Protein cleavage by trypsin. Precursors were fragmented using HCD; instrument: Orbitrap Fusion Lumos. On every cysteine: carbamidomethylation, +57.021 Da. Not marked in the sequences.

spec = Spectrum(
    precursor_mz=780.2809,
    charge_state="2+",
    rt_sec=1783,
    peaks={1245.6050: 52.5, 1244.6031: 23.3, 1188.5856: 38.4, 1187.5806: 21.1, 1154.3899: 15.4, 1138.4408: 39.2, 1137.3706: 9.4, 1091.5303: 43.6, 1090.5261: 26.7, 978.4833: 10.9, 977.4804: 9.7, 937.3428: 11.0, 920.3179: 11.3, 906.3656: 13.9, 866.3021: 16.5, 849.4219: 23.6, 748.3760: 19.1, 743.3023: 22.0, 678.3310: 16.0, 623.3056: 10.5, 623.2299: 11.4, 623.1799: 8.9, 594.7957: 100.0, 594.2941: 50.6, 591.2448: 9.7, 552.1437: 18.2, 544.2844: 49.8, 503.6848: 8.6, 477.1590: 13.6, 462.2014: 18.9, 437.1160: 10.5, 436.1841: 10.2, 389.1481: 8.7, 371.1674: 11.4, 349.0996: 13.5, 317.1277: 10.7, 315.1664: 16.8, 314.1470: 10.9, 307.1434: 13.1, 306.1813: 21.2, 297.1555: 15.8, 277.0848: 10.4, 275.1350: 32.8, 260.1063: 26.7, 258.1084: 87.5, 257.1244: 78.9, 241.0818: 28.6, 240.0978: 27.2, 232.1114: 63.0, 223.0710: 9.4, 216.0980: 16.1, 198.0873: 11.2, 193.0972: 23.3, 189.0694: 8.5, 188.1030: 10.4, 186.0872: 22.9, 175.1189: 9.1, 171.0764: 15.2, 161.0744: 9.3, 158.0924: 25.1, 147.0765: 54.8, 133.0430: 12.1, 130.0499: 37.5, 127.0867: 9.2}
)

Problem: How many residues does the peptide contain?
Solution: 13 residues long.

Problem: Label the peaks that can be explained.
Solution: 147.0765 -> y1 +Q, 275.1350 -> y2 +Q, 623.2299 -> y5 +CGM, 216.0980 -> b2 +NT, 315.1664 -> b3 +V, 462.2014 -> b4 +M[Oxidation], 591.2448 -> b5 +E, 866.3021 -> b7 +CD, 937.3428 -> b8 +A, 1154.3899 -> b10 +CG, 130.0499 -> y1-NH3, 257.1244 -> y2-H2O, 258.1084 -> y2-NH3, 389.1481 -> y3-NH3, 198.0873 -> b2-H2O, 297.1555 -> b3-H2O, 920.3179 -> b8-NH3, 1137.3706 -> b10-NH3, 188.1030 -> a2, 317.1277 -> internal GMQ, 349.0996 -> internal CGM, 437.1160 -> internal M[Oxidation]EC, 477.1590 -> internal CGMQ, 552.1437 -> internal M[Oxidation]ECD, 133.0430 -> immonium C(cam)

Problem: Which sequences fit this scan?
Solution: NTVM[Oxidation]ECDACGMQQ 0.99

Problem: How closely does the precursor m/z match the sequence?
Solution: The m/z calculates to 780.2833, so the error is -3.1 ppm.

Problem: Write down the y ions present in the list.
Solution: y1, y2 and y5.

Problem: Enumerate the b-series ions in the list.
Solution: b2, b3, b4, b5, b7, b8 and b10.

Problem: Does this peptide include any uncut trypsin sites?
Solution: No site was missed.